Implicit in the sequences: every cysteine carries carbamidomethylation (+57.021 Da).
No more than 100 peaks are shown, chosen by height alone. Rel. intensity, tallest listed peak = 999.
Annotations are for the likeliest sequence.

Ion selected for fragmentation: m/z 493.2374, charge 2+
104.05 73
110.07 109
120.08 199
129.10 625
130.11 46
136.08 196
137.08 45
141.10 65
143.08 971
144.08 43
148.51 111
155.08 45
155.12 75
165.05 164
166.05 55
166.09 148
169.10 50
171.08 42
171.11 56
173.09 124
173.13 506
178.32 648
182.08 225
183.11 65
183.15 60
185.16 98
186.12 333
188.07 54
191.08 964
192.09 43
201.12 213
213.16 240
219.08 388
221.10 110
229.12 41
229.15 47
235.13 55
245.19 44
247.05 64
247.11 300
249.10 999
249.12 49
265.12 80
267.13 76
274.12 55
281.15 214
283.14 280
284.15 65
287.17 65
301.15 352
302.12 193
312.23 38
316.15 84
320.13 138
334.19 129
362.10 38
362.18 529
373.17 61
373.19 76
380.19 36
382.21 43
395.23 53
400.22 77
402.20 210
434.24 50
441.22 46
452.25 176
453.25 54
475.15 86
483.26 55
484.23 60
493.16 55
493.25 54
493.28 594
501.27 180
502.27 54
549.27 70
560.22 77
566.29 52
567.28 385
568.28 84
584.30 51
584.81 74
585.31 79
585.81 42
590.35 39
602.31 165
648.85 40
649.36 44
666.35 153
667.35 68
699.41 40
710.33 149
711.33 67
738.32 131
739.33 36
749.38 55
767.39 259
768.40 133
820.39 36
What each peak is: immonium M (104.05); immonium F (120.08); y1 (166.09); a2 (191.08); a2 isotope (192.09); b2 (219.08); y2-H2O (249.12); y2 (267.13); internal GKT (287.17); internal DGK (301.15); b3-H2O (302.12); internal TVD (316.15); b3 (320.13); internal TVDG (373.17); y3 (395.23); internal VDGK (400.22); internal DGKT (402.20); y4-H2O (434.24); y4 (452.25); y4 isotope (453.25); precursor-H2O^2 (484.23); y5-H2O (549.27); y5 (567.28); y5 isotope (568.28); y6 (666.35); y6 isotope (667.35); y7-H2O (749.38); y7 (767.39); y7 isotope (768.40); b8 (820.39)
Proposed sequence: SMTVDGKTF
Probability: 99%
Modifications: none | Bonds covered: 7 of 8 | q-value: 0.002

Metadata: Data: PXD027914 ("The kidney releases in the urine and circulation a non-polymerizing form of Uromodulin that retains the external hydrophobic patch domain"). Species of origin: Homo sapiens. The sample: method: Orbitrap Fusion Lumos, chymotrypsin digest, EThcD. Protein cleavage by chymotrypsin. The method of fragmentation was HCD.